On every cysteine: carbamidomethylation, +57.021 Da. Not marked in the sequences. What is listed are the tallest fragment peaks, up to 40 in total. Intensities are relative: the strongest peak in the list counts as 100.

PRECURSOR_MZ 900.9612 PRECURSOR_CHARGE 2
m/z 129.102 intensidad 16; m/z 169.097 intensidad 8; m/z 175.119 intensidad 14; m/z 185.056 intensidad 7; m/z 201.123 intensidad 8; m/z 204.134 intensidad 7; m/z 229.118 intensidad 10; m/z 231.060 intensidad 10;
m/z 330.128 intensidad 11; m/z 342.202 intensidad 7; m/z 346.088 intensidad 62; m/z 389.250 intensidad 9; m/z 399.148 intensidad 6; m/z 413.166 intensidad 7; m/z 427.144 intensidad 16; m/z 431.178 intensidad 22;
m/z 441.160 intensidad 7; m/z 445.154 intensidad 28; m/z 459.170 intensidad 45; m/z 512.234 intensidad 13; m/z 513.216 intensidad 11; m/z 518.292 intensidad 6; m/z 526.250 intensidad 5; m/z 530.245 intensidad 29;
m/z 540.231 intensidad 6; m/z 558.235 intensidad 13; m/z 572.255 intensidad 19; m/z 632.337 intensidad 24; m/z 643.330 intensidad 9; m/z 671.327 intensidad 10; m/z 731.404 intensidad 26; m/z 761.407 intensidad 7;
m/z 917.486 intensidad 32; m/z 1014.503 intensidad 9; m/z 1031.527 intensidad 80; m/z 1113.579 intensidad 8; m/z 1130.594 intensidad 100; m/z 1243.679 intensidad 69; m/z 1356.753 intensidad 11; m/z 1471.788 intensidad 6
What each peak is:
  175.119 y1
  389.250 y3
  518.292 y4
  632.337 y5
  731.404 y6
  917.486 y7
  1031.527 y8
  1130.594 y9
  1243.679 y10
  1356.753 y11
  1471.788 y12
  330.128 b3
  445.154 b4
  558.235 b5
  671.327 b6
  1014.503 y8-NH3
  1113.579 y9-NH3
  427.144 b4-H2O
  540.231 b5-H2O
  530.245 a5
  643.330 a6
  201.123 internal-DI-CO
  229.118 internal-DI
  231.060 internal-N(deam)D
  342.202 internal-DII
  346.088 internal-N(deam)DD
  459.170 internal-N(deam)DDI
Candidate: VN(deam)DDIIVNWVNETLR
Certainty: 0.99
Calculated mass: 1799.9054 Da | Error: +1.4 ppm | Intensity explained: 83% | Protein match: Plastin-2 (LCP1, P13796) | Protein's organism: Homo sapiens | Neutral mass: 1799.908 Da | Order taken from the database: V1-D3, T13-L14

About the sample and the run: Derived from Homo sapiens. The sample: material: colon mucosa biopsy (sigmoid); clinical group: ulcerative colitis (non-inflamed tissue); method: nanoLC C18, Q Exactive Plus, positive DDA, label-free. Protease used: trypsin. Fragmentation by HCD.